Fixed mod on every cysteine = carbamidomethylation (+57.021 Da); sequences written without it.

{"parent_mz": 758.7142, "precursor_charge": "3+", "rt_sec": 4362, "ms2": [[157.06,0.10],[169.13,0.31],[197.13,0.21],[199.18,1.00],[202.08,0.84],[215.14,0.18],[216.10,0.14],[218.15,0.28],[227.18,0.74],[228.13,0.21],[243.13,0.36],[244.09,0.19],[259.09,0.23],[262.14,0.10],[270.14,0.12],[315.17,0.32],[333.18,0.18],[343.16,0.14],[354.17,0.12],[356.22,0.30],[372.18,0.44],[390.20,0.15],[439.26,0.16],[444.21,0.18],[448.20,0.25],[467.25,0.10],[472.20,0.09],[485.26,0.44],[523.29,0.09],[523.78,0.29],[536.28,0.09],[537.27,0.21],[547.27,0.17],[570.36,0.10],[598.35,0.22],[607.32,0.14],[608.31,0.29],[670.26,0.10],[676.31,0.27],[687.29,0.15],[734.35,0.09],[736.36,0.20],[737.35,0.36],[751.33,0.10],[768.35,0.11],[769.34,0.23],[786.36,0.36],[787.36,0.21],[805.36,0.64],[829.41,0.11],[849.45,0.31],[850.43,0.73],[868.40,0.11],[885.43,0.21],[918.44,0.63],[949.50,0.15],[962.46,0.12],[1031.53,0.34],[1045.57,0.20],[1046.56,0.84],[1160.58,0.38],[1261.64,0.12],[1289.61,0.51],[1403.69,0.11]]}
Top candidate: SNLEDQVVQTNPVLEAFGN(deam)AK
Probability: 99%
Modifications: deamidation on N19
Mass error: +1.4 ppm
Share of listed intensity explained: 49%
Organism: Psylliodes chrysocephalus
Precursor neutral mass: 2273.121 Da
Order not fixed by the main ion series: S1-N2, D5-Q6, T10-N11, A20-K21
Peak labels:
169.13,int. PV-CO
197.13,int. PV
202.08,b2
215.14,int. LE-CO
216.10,int. TN
218.15,y2
228.13,int. NL
243.13,int. LE
244.09,int. DQ
315.17,b3
333.18,y3
343.16,int. DQV
390.20,y4
439.26,int. PVLE
444.21,b4
523.78,y10++
537.27,y5
608.31,y6
670.26,b6-NH3
687.29,b6
737.35,y7
768.35,b7-H2O
769.34,b7-NH3
786.36,b7
849.45,y16-H2O++
850.43,y8
868.40,b8-NH3
885.43,b8
949.50,y9
1046.56,y10
1261.64,y12

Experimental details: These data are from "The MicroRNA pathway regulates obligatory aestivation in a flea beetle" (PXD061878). The sample was prepared from Psylliodes chrysocephalus. Experimental condition: material: whole body, adult females (pool of 4). The protease here was trypsin. MS instrument: Q Exactive | fragmentation: HCD.